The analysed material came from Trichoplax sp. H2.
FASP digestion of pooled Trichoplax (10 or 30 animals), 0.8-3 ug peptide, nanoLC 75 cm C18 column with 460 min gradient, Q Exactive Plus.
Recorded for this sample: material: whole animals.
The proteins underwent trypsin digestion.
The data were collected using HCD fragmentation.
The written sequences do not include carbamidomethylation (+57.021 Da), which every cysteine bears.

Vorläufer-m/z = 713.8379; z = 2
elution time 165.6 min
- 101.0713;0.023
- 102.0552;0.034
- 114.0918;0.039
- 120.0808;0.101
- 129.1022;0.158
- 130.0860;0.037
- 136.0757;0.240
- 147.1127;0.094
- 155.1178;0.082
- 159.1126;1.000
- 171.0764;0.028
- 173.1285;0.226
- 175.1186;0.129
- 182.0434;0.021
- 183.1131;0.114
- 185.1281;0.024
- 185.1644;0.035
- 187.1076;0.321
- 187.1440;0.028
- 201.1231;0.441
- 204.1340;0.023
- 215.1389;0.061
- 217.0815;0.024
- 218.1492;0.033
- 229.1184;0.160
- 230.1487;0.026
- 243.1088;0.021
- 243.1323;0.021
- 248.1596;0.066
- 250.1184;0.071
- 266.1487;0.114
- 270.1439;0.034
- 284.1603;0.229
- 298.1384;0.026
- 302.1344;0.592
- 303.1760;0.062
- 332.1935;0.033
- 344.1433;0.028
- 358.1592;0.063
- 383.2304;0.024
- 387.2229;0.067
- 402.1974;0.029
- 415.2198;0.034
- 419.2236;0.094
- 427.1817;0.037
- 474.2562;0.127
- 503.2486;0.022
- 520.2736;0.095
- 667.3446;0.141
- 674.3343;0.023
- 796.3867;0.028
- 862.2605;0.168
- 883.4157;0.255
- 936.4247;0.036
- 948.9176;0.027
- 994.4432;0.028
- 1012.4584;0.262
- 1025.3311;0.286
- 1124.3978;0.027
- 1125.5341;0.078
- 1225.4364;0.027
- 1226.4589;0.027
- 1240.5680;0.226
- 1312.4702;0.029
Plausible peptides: {"SVDLESEFTSNAK": "firm"}
Chemical formula: C60H95N15O25
Precursor mass error: -0.8 ppm
Matched intensity: 64%
Backbone bonds with an ion: 11 of 12
Source protein: AH domain-containing protein (TRIADDRAFT_15005, B3RXC6)
Protein positions: 79-91
Observed mass: 1425.661 Da
Order not fixed by the main ion series: S1-V2
Assigned peaks: 102.0552 is immonium E | 120.0808 is immonium F | 129.1022 is y(1)-H2O | 130.0860 is y(1)-NH3 | 147.1127 is y(1) | 159.1126 is a(2) | 187.1076 is b(2) | 201.1231 is y(2)-NH3 | 215.1389 is int(LE-CO) | 217.0815 is int(ES) | 218.1492 is y(2) | 229.1184 is int(DL) | 243.1323 is int(LE) | 302.1344 is b(3) | 332.1935 is y(3) | 358.1592 is int(DLE) | 387.2229 is a(4) | 402.1974 is y(4)-NH3 | 415.2198 is b(4) | 419.2236 is y(4) | 503.2486 is y(5)-NH3 | 520.2736 is y(5) | 667.3446 is y(6) | 796.3867 is y(7) | 883.4157 is y(8) | 994.4432 is y(9)-H2O | 1012.4584 is y(9) | 1125.5341 is y(10) | 1240.5680 is y(11)